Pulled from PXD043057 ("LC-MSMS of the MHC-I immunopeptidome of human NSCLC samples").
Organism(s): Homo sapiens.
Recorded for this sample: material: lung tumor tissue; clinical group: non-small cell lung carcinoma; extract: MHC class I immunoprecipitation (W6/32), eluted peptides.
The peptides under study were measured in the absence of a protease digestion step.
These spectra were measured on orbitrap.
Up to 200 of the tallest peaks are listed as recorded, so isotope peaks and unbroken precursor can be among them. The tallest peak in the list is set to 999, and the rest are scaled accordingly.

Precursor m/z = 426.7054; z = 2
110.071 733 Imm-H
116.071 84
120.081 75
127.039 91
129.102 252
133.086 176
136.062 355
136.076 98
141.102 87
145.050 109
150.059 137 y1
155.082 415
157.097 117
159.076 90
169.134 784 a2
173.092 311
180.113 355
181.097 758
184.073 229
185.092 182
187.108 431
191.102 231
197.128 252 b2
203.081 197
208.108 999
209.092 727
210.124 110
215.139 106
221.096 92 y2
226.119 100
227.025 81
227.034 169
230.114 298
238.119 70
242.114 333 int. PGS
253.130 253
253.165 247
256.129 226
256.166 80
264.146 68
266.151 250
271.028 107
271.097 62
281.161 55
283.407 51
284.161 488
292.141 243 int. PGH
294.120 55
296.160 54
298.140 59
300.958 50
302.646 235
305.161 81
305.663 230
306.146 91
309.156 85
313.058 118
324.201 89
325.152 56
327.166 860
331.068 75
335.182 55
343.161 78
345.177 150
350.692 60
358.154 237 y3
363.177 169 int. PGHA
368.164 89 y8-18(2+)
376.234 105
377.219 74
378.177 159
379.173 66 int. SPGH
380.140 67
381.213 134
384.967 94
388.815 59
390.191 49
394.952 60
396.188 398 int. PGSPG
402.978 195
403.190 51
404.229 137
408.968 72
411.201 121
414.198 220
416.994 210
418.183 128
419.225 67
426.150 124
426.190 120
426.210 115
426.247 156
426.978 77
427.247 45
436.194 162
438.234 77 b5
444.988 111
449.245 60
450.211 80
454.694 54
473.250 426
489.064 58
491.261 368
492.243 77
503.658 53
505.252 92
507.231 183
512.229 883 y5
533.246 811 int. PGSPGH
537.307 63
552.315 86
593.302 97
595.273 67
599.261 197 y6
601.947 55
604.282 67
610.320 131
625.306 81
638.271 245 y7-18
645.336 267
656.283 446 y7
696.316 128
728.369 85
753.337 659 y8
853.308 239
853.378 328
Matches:
* VPGSPGHAM | 99%
Mods: none
Calculated monoisotopic mass: 851.3960 Da
Matched intensity: 28%
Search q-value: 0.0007
Protein: Tyrosine-protein phosphatase non-receptor type 18 (PTPN18, Q99952)
Protein positions: 342-350
Protein's organism: Homo sapiens
Neutral mass: 851.396 Da
Order not fixed by the main ion series: none